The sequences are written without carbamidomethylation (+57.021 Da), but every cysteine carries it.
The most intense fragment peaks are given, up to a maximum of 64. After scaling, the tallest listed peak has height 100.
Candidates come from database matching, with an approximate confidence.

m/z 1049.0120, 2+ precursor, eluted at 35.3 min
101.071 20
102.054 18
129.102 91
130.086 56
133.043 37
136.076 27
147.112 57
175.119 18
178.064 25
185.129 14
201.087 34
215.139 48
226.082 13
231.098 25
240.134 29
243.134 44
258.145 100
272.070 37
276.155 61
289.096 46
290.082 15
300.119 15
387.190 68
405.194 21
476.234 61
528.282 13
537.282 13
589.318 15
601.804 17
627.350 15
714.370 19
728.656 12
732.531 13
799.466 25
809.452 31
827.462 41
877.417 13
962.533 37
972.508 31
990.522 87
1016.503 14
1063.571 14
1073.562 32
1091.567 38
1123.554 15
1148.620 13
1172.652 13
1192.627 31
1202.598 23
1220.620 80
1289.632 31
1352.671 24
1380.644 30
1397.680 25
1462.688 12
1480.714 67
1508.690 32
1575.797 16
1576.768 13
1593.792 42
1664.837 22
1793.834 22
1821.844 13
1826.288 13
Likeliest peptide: ELIDRSLYTECQLAEEK (confidence 0.99)
Calculated mass: 2096.0096 Da
Backbone bonds with an ion: 13 of 16
Observed mass: 2096.009 Da
Residues whose order the peaks leave open: E1-L2, I3-R5
Peak annotations: 101.071 [imm. Q]; 102.054 [a1]; 129.102 [y1-H2O]; 130.086 [y1-NH3]; 133.043 [imm. C(cam)]; 136.076 [imm. Y]; 147.112 [y1]; 185.129 [internal LA]; 201.087 [internal AE]; 215.139 [a2]; 231.098 [internal TE]; 243.134 [b2]; 258.145 [y2-H2O]; 272.070 [internal EC-H2O]; 276.155 [y2]; 289.096 [internal CQ]; 290.082 [internal EC]; 387.190 [y3-H2O]; 405.194 [y3]; 476.234 [y4]; 537.282 [b9-H2O++]; 589.318 [y5]; 601.804 [b10-H2O++]; 627.350 [b5]; 714.370 [b6]; 799.466 [a7]; 809.452 [b7-H2O]; 827.462 [b7]; 877.417 [y7]; 962.533 [a8]; 972.508 [b8-H2O]; 990.522 [b8]; 1063.571 [a9]; 1073.562 [b9-H2O]; 1091.567 [b9]; 1202.598 [b10-H2O]; 1220.620 [b10]; 1380.644 [b11]; 1480.714 [a12]; 1508.690 [b12]; 1821.844 [b15]

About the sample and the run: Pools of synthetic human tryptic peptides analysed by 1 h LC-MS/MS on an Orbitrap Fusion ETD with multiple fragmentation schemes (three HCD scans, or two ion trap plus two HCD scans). Sample details: run type: standard. Fragmentation used: HCD. No biological sample was used; the peptides were synthesised.